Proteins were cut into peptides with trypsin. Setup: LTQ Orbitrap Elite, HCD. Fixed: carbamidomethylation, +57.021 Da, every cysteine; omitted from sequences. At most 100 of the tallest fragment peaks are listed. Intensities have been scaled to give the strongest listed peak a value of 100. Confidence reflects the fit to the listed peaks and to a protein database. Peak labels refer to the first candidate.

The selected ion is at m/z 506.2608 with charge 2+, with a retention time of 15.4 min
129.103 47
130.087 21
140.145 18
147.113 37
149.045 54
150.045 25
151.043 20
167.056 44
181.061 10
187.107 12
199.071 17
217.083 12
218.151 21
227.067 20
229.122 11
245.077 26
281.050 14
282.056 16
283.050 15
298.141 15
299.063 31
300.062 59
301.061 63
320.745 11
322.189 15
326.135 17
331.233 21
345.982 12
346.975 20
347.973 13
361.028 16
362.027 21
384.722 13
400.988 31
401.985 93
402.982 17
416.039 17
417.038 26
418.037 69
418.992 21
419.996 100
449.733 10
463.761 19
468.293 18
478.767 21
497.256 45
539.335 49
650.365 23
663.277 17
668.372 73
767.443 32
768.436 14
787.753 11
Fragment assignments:
- 129.103: y_1-H2O
- 130.087: y_1-NH3
- 147.113: y_1
- 217.083: a_2
- 218.151: y_2
- 227.067: b_2-H2O
- 245.077: b_2
- 322.189: AHL internal
- 326.135: b_3-H2O
- 331.233: y_3
- 468.293: y_4
- 497.256: precursor-H2O^2+
- 539.335: y_5
- 650.365: y_6-H2O
- 663.277: b_6-H2O
- 668.372: y_6
- 767.443: y_7
Rank 1: EDVEAHLAK (confidence 0.99)
Molecular formula: C43H70N12O16; Theoretical neutral mass: 1010.5033 Da; Intensity explained: 34%; Bond coverage: 7 of 8; Precursor neutral mass: 1010.507 Da; Order not shown by the fragments: E1-D2